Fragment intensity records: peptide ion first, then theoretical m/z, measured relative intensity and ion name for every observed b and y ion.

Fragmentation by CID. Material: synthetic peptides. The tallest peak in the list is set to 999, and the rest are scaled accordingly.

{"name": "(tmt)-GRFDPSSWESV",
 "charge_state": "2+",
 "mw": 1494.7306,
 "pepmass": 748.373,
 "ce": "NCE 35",
 "peakList": [[401.724, 10, "b5^2"], [443.293, 10, "b2"], [445.240, 10, "b6^2"], [488.756, 20, "b7^2"], [581.796, 40, "b8^2"], [590.361, 20, "b3"], [607.272, 30, "y5"], [646.317, 380, "b9^2"], [689.833, 160, "b10^2"], [694.304, 10, "y6"], [705.388, 999, "b4"], [791.357, 480, "y7"], [889.473, 10, "b6"], [976.505, 10, "b7"], [1162.584, 20, "b8"], [1291.627, 20, "b9"]]}

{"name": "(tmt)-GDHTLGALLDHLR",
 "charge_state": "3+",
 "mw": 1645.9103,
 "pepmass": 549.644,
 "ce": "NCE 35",
 "peakList": [[175.119, 30, "y1"], [213.135, 10, "y3^2"], [270.142, 150, "b3^2"], [288.203, 110, "y2"], [320.666, 350, "b4^2"], [327.190, 40, "y5^2"], [377.208, 120, "b5^2"], [383.732, 220, "y6^2"], [402.219, 150, "b2"], [405.719, 420, "b6^2"], [419.251, 110, "y7^2"], [425.262, 330, "y3"], [441.238, 999, "b7^2"], [447.761, 90, "y8^2"], [497.780, 490, "b8^2"], [504.303, 120, "y9^2"], [539.278, 170, "b3"], [540.289, 440, "y4"], [554.322, 20, "b9^2"], [611.835, 220, "b10^2"], [623.357, 60, "y11^2"], [640.325, 70, "b4"], [653.373, 529, "y5"], [680.870, 140, "y12^2"], [736.907, 100, "b12^2"], [753.409, 40, "b5"], [766.457, 270, "y6"], [810.431, 20, "b6"], [837.494, 130, "y7"], [881.468, 40, "b7"], [894.516, 549, "y8"], [994.552, 10, "b8"], [1007.600, 100, "y9"]]}

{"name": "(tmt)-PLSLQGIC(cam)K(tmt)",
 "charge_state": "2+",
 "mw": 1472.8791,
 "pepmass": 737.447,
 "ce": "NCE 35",
 "peakList": [[327.223, 20, "b1"], [376.276, 310, "y1"], [440.307, 440, "b2"], [517.797, 20, "y7^2"], [527.339, 609, "b3"], [536.306, 629, "y2"], [640.423, 410, "b4"], [649.390, 210, "y3"], [706.412, 999, "y4"], [768.482, 589, "b5"], [825.503, 340, "b6"], [834.471, 500, "y5"], [938.587, 430, "b7"], [947.555, 410, "y6"], [1034.587, 619, "y7"], [1098.618, 180, "b8"], [1147.671, 110, "y8"]]}

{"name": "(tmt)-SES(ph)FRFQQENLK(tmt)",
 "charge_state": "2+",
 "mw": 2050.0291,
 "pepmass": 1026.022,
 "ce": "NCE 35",
 "peakList": [[317.202, 20, "b1"], [376.276, 430, "y1"], [446.245, 240, "b2"], [489.360, 110, "y2"], [532.244, 20, "b6^2"], [568.319, 30, "y7^2"], [596.273, 40, "b7^2"], [603.403, 440, "y3"], [613.243, 70, "b3"], [646.370, 20, "y8^2"], [660.303, 100, "b8^2"], [719.904, 210, "y9^2"], [724.824, 90, "b9^2"], [732.445, 240, "y4"], [760.312, 30, "b4"], [803.403, 100, "y10^2"], [838.388, 999, "b11^2"], [860.504, 160, "y5"], [867.924, 70, "y11^2"], [916.413, 190, "b5"], [988.562, 280, "y6"], [1063.481, 60, "b6"], [1135.631, 390, "y7"], [1191.540, 70, "b7"], [1291.732, 170, "y8"], [1319.598, 20, "b8"], [1438.800, 400, "y9"], [1448.641, 190, "b9"], [1562.684, 60, "b10"], [1605.799, 150, "y10"], [1675.768, 190, "b11"]]}

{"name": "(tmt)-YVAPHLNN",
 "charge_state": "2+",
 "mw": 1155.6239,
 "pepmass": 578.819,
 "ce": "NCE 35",
 "peakList": [[247.104, 40, "y2"], [360.188, 50, "y3"], [393.234, 30, "b1"], [399.229, 999, "b5^2"], [455.771, 470, "b6^2"], [492.302, 80, "b2"], [497.247, 30, "y4"], [512.792, 619, "b7^2"], [563.339, 380, "b3"], [594.299, 110, "y5"], [660.392, 130, "b4"], [665.337, 30, "y6"], [764.405, 10, "y7"], [797.451, 290, "b5"], [910.535, 130, "b6"]]}

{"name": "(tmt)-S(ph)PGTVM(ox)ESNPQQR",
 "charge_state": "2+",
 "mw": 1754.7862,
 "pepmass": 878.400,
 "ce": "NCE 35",
 "peakList": [[303.178, 10, "y2"], [397.169, 739, "b1"], [431.236, 10, "y3"], [528.289, 460, "y4"], [551.243, 60, "b3"], [642.332, 130, "y5"], [680.320, 60, "y12^2"], [729.364, 280, "y6"], [751.359, 20, "b5"], [858.406, 110, "y7"], [898.394, 20, "b6"], [1005.442, 180, "y8"], [1027.437, 130, "b7"], [1104.510, 150, "y9"], [1114.469, 10, "b8"], [1205.558, 50, "y10"], [1228.512, 170, "b9"], [1325.565, 10, "b10"], [1359.632, 999, "y12"], [1453.623, 20, "b11"], [1581.682, 40, "b12"]]}

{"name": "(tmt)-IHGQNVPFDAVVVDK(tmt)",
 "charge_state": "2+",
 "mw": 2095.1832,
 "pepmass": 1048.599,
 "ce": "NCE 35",
 "peakList": [[343.254, 60, "b1"], [376.276, 410, "y1"], [480.313, 120, "b2"], [491.303, 150, "y2"], [537.335, 60, "b3"], [590.371, 170, "y3"], [619.330, 20, "b9^2"], [654.849, 40, "b10^2"], [665.393, 100, "b4"], [689.440, 170, "y4"], [704.383, 30, "b11^2"], [779.436, 400, "b5"], [780.435, 120, "y12^2"], [788.508, 70, "y5"], [859.545, 629, "y6"], [860.965, 210, "b14^2"], [877.475, 300, "y14^2"], [878.505, 809, "b6"], [974.572, 60, "y7"], [975.557, 40, "b7"], [1121.640, 30, "y8"], [1122.626, 40, "b8"], [1218.693, 999, "y9"], [1237.653, 509, "b9"], [1308.690, 50, "b10"], [1317.762, 110, "y10"], [1407.758, 110, "b11"], [1431.804, 100, "y11"], [1506.827, 100, "b12"], [1559.863, 20, "y12"], [1605.895, 90, "b13"], [1616.885, 120, "y13"], [1720.922, 290, "b14"], [1753.943, 70, "y14"]]}

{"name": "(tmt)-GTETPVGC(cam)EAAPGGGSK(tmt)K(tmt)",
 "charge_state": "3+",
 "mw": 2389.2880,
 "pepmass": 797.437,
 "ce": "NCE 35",
 "peakList": [[287.192, 10, "b1"], [376.276, 40, "y1"], [388.239, 30, "b2"], [410.786, 10, "y3^2"], [439.297, 30, "y4^2"], [467.808, 80, "y5^2"], [496.319, 20, "y6^2"], [517.282, 190, "b3"], [544.845, 999, "y7^2"], [580.364, 290, "y8^2"], [615.882, 270, "y9^2"], [618.330, 420, "b4"], [680.403, 60, "y10^2"], [715.382, 10, "b5"], [733.534, 30, "y2"], [760.419, 50, "y11^2"], [788.930, 60, "y12^2"], [814.451, 300, "b6"], [820.566, 20, "y3"], [838.464, 20, "y13^2"], [871.472, 130, "b7"], [877.587, 50, "y4"], [886.990, 340, "y14^2"], [934.609, 70, "y5"], [937.514, 180, "y15^2"], [991.630, 60, "y6"], [1002.035, 40, "y16^2"], [1008.017, 80, "b17^2"], [1031.503, 50, "b8"], [1052.559, 30, "y17^2"], [1088.683, 959, "y7"], [1159.720, 70, "y8"], [1160.546, 150, "b9"], [1230.757, 30, "y9"], [1231.583, 160, "b10"], [1302.620, 350, "b11"]]}

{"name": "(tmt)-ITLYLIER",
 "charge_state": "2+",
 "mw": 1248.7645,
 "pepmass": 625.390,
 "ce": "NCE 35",
 "peakList": [[175.119, 30, "y1"], [304.162, 40, "y2"], [343.254, 300, "b1"], [417.246, 90, "y3"], [444.302, 150, "b2"], [530.330, 110, "y4"], [557.386, 240, "b3"], [693.393, 220, "y5"], [720.449, 629, "b4"], [806.477, 210, "y6"], [833.533, 929, "b5"], [907.525, 999, "y7"], [946.617, 500, "b6"], [1075.660, 559, "b7"]]}